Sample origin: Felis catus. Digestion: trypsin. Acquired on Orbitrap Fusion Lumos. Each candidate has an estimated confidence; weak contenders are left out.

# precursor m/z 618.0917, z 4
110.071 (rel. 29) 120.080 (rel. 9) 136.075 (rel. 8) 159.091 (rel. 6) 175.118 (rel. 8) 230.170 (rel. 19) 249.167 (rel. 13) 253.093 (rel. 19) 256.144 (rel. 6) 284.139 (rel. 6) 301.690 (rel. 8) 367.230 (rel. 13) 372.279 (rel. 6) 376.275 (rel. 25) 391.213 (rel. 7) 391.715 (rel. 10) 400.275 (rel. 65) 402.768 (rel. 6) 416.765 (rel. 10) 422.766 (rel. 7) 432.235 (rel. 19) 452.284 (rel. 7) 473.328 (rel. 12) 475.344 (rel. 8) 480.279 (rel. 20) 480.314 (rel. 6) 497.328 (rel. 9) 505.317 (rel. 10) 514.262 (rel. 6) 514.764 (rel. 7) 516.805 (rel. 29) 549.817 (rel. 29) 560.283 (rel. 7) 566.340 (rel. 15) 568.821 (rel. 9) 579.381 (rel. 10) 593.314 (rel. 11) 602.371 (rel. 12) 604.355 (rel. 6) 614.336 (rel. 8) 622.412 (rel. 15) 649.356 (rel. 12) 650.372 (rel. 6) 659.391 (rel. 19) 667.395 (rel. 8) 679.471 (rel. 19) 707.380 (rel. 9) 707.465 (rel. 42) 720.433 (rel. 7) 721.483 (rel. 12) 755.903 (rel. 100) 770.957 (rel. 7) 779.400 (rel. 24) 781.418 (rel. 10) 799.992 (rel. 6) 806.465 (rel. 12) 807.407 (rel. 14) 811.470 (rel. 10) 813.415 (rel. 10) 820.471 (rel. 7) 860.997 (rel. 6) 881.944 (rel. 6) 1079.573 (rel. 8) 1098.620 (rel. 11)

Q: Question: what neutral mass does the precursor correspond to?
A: With 1.00728 as the proton mass, (m/z − 1.00728) × 4 = 2468.338 Da.

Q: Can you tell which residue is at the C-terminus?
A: Residue: arginine (R).

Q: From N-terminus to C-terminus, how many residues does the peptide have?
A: Number of residues: 17.

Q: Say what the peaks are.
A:
mz,ion
110.071,imm H
159.091,imm W
175.118,y1
230.170,whole tag
253.093,int(HD)
256.144,int(PW-CO)
284.139,int(PW)
372.279,a2
400.275,b2
422.766,b6²⁺
432.235,y3
480.279,b7²⁺
497.328,b3
549.817,y7²⁺
560.283,int(PPIHD)
614.336,y8²⁺
667.395,int(PK[+229.1629]PD)
679.471,a5
707.380,y9²⁺
707.465,b5
755.903,y10²⁺
813.415,y11²⁺
881.944,y12²⁺
1098.620,y7

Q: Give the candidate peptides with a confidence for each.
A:
1. [+229.1629]-GLPPIHDPWEPK[+229.1629]PDWAR | almost certain, 99%
Further peaks fit a co-eluting peptide: [+229.1629]-HLWDYTFGPEK[+229.1629] [z=3] - y1 376.275, b2 480.314, y2 505.317, y3 602.371, y4 659.391, b4 781.418, y5 806.465